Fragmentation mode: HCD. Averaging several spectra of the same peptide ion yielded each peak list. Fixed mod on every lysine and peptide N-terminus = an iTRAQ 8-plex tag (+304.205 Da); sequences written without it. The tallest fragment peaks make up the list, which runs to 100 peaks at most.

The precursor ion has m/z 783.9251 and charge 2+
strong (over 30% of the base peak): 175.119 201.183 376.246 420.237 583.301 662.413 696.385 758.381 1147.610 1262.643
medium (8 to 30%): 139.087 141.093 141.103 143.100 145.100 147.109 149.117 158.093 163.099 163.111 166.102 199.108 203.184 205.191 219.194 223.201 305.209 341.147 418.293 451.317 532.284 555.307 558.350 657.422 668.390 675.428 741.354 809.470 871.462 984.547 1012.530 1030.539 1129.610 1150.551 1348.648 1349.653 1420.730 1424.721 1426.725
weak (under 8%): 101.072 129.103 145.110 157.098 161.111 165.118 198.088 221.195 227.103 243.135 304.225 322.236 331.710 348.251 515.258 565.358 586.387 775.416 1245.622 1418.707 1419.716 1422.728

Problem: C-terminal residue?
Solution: Arginine [R].

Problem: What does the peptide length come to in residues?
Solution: 11 residues in total.

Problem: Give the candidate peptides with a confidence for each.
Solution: DYLLPENSGVR
Estimated probability: 0.99

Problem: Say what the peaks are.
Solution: 158.093 (y1-17), 175.119 (y1), 305.209 (tag ion), 341.147 (PEN internal), 420.237 (b1), 515.258 (y5-17), 532.284 (y5), 555.307 (a2), 583.301 (b2), 668.390 (a3), 696.385 (b3), 741.354 (y7-17), 758.381 (y7), 775.416 (prec-17^2), 809.470 (b4), 871.462 (y8), 984.547 (y9), 1147.610 (y10)

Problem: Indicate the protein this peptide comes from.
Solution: Chromosome partition protein MukB (mukB, P22523), residues 219 to 229.

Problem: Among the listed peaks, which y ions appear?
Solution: y1, y5, y7, y8, y9 and y10.

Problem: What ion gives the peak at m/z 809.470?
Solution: The ion at m/z 809.470 is b4, corresponding to the first 4 residues (DYLL), charge 1+.

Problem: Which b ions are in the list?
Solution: b1, b2, b3 and b4.